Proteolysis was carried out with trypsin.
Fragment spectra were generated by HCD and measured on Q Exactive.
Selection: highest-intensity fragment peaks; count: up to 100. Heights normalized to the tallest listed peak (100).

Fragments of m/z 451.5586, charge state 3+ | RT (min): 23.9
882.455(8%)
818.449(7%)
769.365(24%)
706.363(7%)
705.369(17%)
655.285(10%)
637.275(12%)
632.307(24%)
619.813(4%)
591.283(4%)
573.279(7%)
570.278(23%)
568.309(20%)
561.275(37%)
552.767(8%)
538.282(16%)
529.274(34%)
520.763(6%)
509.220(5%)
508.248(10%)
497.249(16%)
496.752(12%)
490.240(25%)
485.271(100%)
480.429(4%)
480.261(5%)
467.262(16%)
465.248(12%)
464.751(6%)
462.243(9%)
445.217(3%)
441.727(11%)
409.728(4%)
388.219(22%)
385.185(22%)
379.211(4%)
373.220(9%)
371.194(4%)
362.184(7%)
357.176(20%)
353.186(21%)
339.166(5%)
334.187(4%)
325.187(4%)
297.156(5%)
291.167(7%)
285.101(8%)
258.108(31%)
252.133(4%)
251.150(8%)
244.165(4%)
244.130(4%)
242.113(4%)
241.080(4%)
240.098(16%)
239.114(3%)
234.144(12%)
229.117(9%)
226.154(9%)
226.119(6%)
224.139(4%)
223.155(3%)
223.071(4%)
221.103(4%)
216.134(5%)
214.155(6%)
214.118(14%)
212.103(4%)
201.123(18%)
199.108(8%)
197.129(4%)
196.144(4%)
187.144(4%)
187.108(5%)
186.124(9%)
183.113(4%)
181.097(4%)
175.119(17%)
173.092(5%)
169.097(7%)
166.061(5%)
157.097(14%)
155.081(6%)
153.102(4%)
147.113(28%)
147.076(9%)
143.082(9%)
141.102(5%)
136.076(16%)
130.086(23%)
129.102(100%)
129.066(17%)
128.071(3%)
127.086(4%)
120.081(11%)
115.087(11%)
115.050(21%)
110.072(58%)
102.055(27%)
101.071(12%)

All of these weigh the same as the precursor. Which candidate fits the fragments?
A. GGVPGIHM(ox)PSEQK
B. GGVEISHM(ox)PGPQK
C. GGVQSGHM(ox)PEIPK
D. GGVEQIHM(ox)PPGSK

D, namely GGVEQIHM(ox)PPGSK.

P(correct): 0.99
Matched peaks: 101.071 = immonium Q, 102.055 = immonium E, 110.072 = immonium H, 115.050 = b2, 129.102 = y1-18, 130.086 = y1-17, 147.113 = y1, 186.124 = a3, 214.118 = b3, 216.134 = y2-18, 234.144 = y2, 242.113 = internal PGS, 252.133 = internal PPG, 291.167 = y3, 339.166 = internal PPGS, 353.186 = y7-64^2+, 357.176 = internal VEQ, 371.194 = y4-17, 379.211 = internal QIH, 385.185 = y7^2+, 388.219 = y4, 409.728 = y8-64^2+, 441.727 = y8^2+, 467.262 = y5-18, 485.271 = y5, 496.752 = y9-18^2+, 497.249 = y9-17^2+, 508.248 = internal EQIH, 538.282 = y10-64^2+, 561.275 = y10-18^2+, 568.309 = y6-64, 570.278 = y10^2+, 619.813 = y11^2+, 632.307 = y6, 705.369 = y7-64, 769.365 = y7, 818.449 = y8-64, 882.455 = y8